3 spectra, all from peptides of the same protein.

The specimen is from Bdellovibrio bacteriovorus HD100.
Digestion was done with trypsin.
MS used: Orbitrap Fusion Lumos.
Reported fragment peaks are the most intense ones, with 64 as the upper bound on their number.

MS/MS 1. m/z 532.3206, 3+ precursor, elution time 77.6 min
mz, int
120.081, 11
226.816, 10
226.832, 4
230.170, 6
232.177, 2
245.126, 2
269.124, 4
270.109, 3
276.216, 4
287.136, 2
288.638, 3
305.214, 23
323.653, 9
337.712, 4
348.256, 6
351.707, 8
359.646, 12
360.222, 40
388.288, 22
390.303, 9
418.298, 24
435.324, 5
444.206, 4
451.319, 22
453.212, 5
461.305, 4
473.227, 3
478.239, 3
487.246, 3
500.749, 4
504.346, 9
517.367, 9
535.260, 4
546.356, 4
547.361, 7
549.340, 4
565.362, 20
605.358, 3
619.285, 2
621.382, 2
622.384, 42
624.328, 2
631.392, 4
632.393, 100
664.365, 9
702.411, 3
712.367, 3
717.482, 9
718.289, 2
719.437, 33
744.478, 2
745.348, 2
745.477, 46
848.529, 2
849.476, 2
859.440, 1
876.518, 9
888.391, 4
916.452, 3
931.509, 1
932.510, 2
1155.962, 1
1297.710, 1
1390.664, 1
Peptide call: (+304.21)-LVDLMPGNK(+304.21) (99%)
Fragment assignments:
ion	m/z
b3	632.393
b4	745.477
y3	622.384
y4^2	360.222
y4	719.437
b1	418.298
tag ion	305.214
y1	451.319
y2	565.362
b5	876.518
b2	517.367
a4	717.482
a1	390.303
y4-NH3^2	351.707
internal PGN	269.124
y3-NH3	605.358
y4-NH3	702.411

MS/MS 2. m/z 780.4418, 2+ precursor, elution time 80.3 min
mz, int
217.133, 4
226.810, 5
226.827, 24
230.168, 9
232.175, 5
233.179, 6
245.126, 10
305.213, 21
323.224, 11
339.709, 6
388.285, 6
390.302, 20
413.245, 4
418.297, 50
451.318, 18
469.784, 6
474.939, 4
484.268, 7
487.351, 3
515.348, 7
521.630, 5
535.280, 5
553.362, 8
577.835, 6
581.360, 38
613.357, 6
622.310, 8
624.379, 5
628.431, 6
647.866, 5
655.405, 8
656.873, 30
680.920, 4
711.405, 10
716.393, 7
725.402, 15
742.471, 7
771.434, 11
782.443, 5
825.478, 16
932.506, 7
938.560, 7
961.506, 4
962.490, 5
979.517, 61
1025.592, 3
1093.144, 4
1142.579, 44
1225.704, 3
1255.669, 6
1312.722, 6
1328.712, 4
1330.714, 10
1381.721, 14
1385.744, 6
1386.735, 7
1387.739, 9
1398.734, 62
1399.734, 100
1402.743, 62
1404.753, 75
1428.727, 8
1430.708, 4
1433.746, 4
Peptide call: (+304.21)-LYPFLSSSVSR (99%)
Fragment assignments:
ion	m/z
y9	979.517
b1	418.297
y10	1142.579
b2	581.360
tag ion	305.213
a1	390.302
b4	825.478
p-H2O^2	771.434
y2-NH3	245.126
b10 M+2	1387.739
y6	622.310
a2	553.362
b5	938.560
b10 M+1	1386.735
b10	1385.744
y9-NH3	962.490
y5	535.280
y9-H2O	961.506
b6	1025.592

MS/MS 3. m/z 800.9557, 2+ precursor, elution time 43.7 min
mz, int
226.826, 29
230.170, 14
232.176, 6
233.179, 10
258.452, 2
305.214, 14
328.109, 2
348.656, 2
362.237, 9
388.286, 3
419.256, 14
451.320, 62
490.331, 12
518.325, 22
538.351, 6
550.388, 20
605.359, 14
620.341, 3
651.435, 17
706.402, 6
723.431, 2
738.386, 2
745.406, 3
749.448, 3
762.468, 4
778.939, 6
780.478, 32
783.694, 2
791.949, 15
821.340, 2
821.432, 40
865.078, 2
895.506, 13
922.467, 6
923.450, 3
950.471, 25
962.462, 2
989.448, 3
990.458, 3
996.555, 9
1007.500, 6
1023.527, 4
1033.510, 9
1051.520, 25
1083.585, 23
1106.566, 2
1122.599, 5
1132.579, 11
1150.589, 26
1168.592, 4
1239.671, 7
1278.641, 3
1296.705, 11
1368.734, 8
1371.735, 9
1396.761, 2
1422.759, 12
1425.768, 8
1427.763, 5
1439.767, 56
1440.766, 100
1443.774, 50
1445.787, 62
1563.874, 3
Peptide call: (+304.21)-GGVSTDETVK(+304.21) (99%)
Fragment assignments:
ion	m/z
y1	451.320
b6	821.432
y4	780.478
b9	1150.589
b8	1051.520
b7	950.471
y7	1083.585
b3	518.325
y2	550.388
y3	651.435
p-H2O^2	791.949
tag ion	305.214
b4	605.359
b2	419.256
y5	895.506
a3	490.331
b9-H2O	1132.579
y6	996.555
b1	362.237
b8-H2O	1033.510
y9	1239.671
b5	706.402
a9	1122.599
y4-H2O	762.468
a8	1023.527
y9^2	620.341

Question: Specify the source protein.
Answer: VWFA domain-containing protein (batB, Q6MJI4).

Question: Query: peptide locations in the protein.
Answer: LYPFLSSSVSR (42-52), LVDLMPGNK (122-130), GGVSTDETVK (186-195).

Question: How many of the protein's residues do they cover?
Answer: Coverage: 30 of 354 residues, 8%.